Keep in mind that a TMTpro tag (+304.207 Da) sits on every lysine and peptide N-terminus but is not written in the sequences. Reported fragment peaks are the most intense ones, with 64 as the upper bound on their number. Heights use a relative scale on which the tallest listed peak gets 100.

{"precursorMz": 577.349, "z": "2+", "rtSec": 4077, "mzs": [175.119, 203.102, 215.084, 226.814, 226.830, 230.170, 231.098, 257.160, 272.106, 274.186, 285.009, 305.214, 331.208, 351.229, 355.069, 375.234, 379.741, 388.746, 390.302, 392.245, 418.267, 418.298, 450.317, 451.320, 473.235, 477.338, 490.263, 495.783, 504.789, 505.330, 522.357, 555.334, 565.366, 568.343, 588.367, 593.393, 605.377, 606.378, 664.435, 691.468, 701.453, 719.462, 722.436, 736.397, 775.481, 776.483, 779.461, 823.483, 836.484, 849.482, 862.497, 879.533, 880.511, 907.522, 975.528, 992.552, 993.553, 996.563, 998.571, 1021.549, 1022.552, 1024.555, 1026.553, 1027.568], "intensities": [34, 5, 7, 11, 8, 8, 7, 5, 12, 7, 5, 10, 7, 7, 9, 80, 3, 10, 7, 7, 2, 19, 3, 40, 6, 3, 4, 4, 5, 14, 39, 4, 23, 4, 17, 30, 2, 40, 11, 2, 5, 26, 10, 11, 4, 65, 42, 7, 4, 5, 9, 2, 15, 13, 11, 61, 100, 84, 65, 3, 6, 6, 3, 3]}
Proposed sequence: LFVDTVR, 99%
Chemical formula: C47[13C]7H89N11[15N]2O14; Monoisotopic mass: 1152.6827 Da; Explained intensity: 26%; Backbone bonds with an ion: 6 of 6; Organism: Bdellovibrio bacteriovorus; Observed mass: 1152.683 Da; Order not shown by the fragments: none
Annotation:
| m/z | ion |
|---|---|
| 375.234 | y3 |
| 779.461 | b4 |
| 175.119 | y1 |
| 565.366 | b2 |
| 418.298 | b1 |
| 880.511 | b5 |
| 736.397 | y6 |
| 664.435 | b3 |
| 305.214 | tag ion |
| 862.497 | b5-H2O |
| 390.302 | a1 |
| 274.186 | y2 |
| 473.235 | y4-NH3 |
| 257.160 | y2-NH3 |
| 568.343 | precursor-H2O++ |
| 490.263 | y4 |
Likely co-fragmented peptide: SLTLGMTEAAK, 3+, precursor 577.34. Ions: y1 451.320, b2 505.330, y2 522.357, y3 593.393, b3 606.378, b4 719.462, y4 722.436, b5 776.483, y5 823.483, b6 907.522

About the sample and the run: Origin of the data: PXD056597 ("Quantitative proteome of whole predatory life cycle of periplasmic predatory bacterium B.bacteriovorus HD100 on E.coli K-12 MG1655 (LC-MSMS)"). Species sampled: Bdellovibrio bacteriovorus HD100. Sample conditions: strain: HD100 and K-12 MG1655; material: cell pellet; genotype: wild type; medium: Ca/HEPES buffer. Proteins were proteolysed with trypsin. Data acquired on Orbitrap Fusion Lumos.